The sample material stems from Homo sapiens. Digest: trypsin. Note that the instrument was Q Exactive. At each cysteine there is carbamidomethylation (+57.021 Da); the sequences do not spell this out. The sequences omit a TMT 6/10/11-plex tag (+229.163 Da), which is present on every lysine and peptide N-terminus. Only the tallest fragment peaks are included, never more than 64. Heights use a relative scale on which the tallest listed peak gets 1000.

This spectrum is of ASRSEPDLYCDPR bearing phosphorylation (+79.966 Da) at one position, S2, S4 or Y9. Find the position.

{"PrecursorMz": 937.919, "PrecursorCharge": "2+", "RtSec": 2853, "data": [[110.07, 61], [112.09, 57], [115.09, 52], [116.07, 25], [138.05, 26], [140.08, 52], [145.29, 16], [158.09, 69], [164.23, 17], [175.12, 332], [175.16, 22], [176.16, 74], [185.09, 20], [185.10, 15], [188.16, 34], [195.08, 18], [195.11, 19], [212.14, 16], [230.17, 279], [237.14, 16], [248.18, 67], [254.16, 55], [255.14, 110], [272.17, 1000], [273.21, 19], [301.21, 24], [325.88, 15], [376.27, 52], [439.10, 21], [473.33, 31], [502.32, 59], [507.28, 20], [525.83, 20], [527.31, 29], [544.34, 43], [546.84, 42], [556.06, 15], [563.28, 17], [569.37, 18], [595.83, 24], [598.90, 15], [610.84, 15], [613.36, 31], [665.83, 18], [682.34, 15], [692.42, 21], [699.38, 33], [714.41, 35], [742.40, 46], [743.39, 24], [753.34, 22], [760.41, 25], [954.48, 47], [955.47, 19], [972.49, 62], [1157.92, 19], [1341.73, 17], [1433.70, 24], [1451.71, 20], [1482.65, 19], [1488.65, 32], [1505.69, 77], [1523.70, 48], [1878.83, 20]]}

Y9, not S4, is consistent with b5 at 760.41 and b7 at 972.49. Checked against b3 at 544.34, b5 at 760.41 and b7 at 972.49: Y9 fits, no fit for S2. It sits on Y9: ASRSEPDLY(+79.97)CDPR.

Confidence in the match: 95%
Assigned peaks: immonium R-NH3 112.09; y1-NH3 158.09; y1 175.12; whole tag 230.17; y2-H2O 254.16; y2-NH3 255.14; y2 272.17; a1 273.21; b1 301.21; b3-NH3 527.31; b3 544.34; b4-H2O 613.36; b5-H2O 742.40; b5-NH3 743.39; b5 760.41; b7-H2O 954.48; b7-NH3 955.47; b7 972.49